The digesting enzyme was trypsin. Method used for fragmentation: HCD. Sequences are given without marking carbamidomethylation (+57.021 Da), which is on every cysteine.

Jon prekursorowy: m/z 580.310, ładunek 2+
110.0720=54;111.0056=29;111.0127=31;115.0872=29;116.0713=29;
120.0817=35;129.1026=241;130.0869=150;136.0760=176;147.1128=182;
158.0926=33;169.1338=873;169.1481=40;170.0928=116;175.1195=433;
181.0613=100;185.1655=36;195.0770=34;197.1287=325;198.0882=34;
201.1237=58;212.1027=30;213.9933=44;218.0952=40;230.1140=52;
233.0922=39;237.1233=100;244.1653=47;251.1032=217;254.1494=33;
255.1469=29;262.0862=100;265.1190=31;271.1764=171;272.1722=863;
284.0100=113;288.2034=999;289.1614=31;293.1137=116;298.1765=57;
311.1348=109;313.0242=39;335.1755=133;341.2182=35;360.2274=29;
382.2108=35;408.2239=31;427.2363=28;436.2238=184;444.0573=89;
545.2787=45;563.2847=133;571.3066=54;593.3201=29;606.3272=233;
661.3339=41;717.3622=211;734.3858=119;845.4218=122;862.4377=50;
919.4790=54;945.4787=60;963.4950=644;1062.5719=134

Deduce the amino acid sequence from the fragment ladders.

The precursor, m/z 580.310 with charge state 2+, has neutral mass 1158.605 Da.

Starting from water plus a proton (19.018), the y series reads from the C-terminus:
y1 147.1128: +128.0950 = K
y3 335.1755: +188.0627 = a gap that fits G + M, or S + T (order open)
y4 436.2238: +101.0483 = T
y6 606.3272: +170.1034 = a gap that fits A + V, or G + L/I (order open)
y7 734.3858: +128.0586 = Q
y8 862.4377: +128.0519 = Q
y9 963.4950: +101.0573 = T
y10 1062.5719: +99.0769 = V
From the end of the y ladder to the whole peptide (MH+): 97.04 = P

Start at 1.007 (a proton) and follow the b series from the N-terminus:
b2 197.1287: +196.1214 = a gap that fits P + V (order open)
b3 298.1765: +101.0478 = T

These steps get as far as PVTQQ[170.1034]T[188.0627]K, leaving the gaps open.

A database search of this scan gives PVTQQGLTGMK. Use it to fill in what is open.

The gap of 170.1034 is GL, calculated 170.106.
The gap of 188.0627 is GM, calculated 188.062.
Whole peptide: calculated 1158.607 Da, measured 1158.605.

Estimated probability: 0.99
Fragment assignments: 147.1128: y1 +K, 335.1755: y3 +GM, 436.2238: y4 +T, 606.3272: y6 +GL, 734.3858: y7 +Q, 862.4377: y8 +Q, 963.4950: y9 +T, 1062.5719: y10 +V, 197.1287: b2 +PV, 298.1765: b3 +T, 129.1026: y1-H2O, 130.0869: y1-NH3, 717.3622: y7-NH3, 845.4218: y8-NH3, 945.4787: y9-H2O, 408.2239: b4-H2O, 169.1338: a2, 571.3066: parent-H2O^2+, 201.1237: internal VT, 212.1027: internal TQ-H2O, 230.1140: internal TQ